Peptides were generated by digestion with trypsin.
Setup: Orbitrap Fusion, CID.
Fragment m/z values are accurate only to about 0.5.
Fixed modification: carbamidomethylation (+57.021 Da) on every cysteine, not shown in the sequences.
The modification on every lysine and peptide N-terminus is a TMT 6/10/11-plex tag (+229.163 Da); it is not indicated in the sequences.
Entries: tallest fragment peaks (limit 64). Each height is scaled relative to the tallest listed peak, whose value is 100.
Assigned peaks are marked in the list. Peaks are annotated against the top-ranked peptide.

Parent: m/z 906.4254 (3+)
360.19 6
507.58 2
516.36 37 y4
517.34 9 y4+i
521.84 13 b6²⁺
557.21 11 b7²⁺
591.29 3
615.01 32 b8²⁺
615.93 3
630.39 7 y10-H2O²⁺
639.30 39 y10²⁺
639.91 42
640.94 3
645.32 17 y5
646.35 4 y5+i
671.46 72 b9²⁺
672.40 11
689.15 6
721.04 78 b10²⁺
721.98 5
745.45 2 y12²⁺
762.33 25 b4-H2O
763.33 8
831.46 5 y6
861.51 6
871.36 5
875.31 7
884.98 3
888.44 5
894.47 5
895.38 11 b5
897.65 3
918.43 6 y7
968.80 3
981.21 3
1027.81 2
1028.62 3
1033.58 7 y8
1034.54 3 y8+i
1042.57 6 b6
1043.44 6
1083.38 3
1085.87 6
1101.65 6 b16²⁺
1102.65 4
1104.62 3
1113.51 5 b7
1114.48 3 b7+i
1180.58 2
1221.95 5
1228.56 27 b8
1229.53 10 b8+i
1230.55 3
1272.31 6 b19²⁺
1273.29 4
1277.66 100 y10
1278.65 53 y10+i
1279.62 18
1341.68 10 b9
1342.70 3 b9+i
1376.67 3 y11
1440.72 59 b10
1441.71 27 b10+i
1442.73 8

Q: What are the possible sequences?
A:
  QCFDDFADLVPFDSWEPLMR (confidence 0.99)

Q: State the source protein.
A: Tumor necrosis factor receptor superfamily member 10B (TNFRSF10B, O14763), residues 340 to 359.

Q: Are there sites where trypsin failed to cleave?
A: None.

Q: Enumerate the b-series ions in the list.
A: b5, b6, b7, b8, b9, b10, b16 and b19.